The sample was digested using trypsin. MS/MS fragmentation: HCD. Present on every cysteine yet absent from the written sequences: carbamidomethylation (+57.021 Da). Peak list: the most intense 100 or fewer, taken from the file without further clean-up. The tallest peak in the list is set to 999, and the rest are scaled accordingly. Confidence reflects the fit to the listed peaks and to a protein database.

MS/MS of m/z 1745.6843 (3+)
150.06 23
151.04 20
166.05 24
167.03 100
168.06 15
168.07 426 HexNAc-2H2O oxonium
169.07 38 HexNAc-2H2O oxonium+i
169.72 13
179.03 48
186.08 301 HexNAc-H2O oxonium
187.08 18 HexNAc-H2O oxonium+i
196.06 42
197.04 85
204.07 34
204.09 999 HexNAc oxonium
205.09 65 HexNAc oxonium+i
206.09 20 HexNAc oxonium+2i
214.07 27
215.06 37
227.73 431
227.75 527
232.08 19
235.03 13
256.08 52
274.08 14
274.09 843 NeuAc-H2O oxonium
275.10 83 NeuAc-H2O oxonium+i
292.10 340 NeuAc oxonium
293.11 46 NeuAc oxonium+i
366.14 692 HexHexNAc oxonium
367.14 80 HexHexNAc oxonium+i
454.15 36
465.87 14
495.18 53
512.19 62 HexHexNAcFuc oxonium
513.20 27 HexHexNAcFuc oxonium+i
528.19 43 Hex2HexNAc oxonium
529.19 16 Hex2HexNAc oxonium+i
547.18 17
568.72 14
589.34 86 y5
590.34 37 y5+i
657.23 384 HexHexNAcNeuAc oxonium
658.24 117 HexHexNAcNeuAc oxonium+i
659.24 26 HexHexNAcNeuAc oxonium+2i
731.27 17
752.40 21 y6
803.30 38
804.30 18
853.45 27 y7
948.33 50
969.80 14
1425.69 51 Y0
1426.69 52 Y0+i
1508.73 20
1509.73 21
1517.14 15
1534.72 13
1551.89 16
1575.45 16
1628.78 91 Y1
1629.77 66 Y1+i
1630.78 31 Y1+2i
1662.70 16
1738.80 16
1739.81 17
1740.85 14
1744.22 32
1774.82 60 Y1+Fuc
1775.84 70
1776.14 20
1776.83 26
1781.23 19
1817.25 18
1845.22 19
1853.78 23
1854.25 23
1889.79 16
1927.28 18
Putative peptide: NESLETYPLTMK carrying about 3809 Da of N-glycan of unsettled composition
Confidence in the match: highly likely
Neutral mass: 5234.031 Da